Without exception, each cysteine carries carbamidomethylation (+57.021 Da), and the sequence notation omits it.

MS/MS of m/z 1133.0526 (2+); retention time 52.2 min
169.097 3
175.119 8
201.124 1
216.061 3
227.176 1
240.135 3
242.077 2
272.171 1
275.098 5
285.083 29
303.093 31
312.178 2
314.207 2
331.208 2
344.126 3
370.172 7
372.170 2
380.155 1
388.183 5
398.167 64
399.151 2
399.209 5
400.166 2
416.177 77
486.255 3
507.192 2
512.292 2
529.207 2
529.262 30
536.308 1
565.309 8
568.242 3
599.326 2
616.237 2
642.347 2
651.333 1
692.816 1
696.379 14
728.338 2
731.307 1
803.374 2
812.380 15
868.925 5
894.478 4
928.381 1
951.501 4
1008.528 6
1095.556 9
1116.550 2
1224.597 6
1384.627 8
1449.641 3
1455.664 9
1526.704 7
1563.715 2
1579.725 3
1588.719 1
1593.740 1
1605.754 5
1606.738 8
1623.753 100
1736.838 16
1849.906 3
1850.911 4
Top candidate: [+43.0058]-GDSLLLPAACESGGPTPSLSHR (99%)
PTMs: carbamylation on the N-terminus
Monoisotopic mass: 2264.0855 Da
Error: +2.3 ppm
Explained intensity: 90%
Stretches of unproven order: G1-D2, P15-T16
Peak annotations:
169.097 3 internal PA
175.119 8 y_1
201.124 1 internal SL
216.061 3 b_2
227.176 1 internal LL
240.135 3 internal PAA
242.077 2 none
272.171 1 none
275.098 5 a_3
285.083 29 b_3-H2O
303.093 31 b_3
312.178 2 y_2
314.207 2 internal SLL
331.208 2 none
344.126 3 none
370.172 7 none
372.170 2 none
380.155 1 none
388.183 5 a_4
398.167 64 b_4-H2O
399.151 2 none
399.209 5 y_3
400.166 2 internal PAAC
416.177 77 b_4
486.255 3 none
507.192 2 none
512.292 2 y_4
529.207 2 internal PAACE
529.262 30 b_5
536.308 1 none
565.309 8 none
568.242 3 none
599.326 2 y_5
616.237 2 internal PAACES
642.347 2 b_6
651.333 1 none
692.816 1 y_13 2+
696.379 14 y_6
728.338 2 y_14 2+
731.307 1 none
803.374 2 y_16-H2O 2+
812.380 15 y_16 2+
868.925 5 y_17 2+
894.478 4 y_8
928.381 1 none
951.501 4 y_9
1008.528 6 y_10
1095.556 9 y_11
1116.550 2 none
1224.597 6 y_12
1384.627 8 y_13
1449.641 3 none
1455.664 9 y_14
1526.704 7 y_15
1563.715 2 none
1579.725 3 none
1588.719 1 none
1593.740 1 none
1605.754 5 y_16-H2O
1606.738 8 y_16-NH3
1623.753 100 y_16
1736.838 16 y_17
1849.906 3 y_18
1850.911 4 y_18 iso1

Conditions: This sample is of Homo sapiens origin. Experimental condition: clinical group: histologically normal; time: adult; material: monocytes; extract: basic reversed-phase peptide fractionation; method: basic reversed-phase fractionation, LTQ Orbitrap Elite; fraction: 12. Tandem mass spectra were obtained by HCD.